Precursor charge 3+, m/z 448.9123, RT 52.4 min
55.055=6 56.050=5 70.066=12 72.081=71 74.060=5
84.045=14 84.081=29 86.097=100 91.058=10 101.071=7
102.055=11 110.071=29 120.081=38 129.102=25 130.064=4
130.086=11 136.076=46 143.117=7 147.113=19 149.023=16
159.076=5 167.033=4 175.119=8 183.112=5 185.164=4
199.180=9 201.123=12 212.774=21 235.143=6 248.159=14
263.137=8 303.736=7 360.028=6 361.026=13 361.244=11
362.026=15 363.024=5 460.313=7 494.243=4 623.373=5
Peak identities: {"86.097": "imm. L/I", "72.081": "imm. V", "136.076": "imm. Y", "120.081": "imm. F", "84.081": "imm. K-17", "129.102": "y1-18", "147.113": "y1", "84.045": "imm. E-18", "248.159": "y2", "102.055": "imm. E", "130.086": "y1-17", "361.244": "y3", "263.137": "int. VY", "460.313": "y4", "235.143": "int. VY-28", "623.373": "y5", "74.060": "y1^2", "494.243": "b4"}
Leading candidate: KFM[+15.9949]AEVYVLTK, 99%
Share of listed intensity explained: 67%
Cleavages seen: 6 of 10
Protein match: Elongation factor Tu (tuf, A0A3F3H228)
Location: 305-315
Taxon: Fructobacillus tropaeoli

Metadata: The sample was sourced from Fructobacillus tropaeoli. Experimental condition: strain: CRL 2034; material: cell-free extract; medium: MRSf; time: 24 h growth; extract: size-exclusion chromatography selenium peak fraction, trypsin digest. Proteolysis: trypsin. For these measurements the instrument was Q Exactive HF and fragmentation was done by HCD.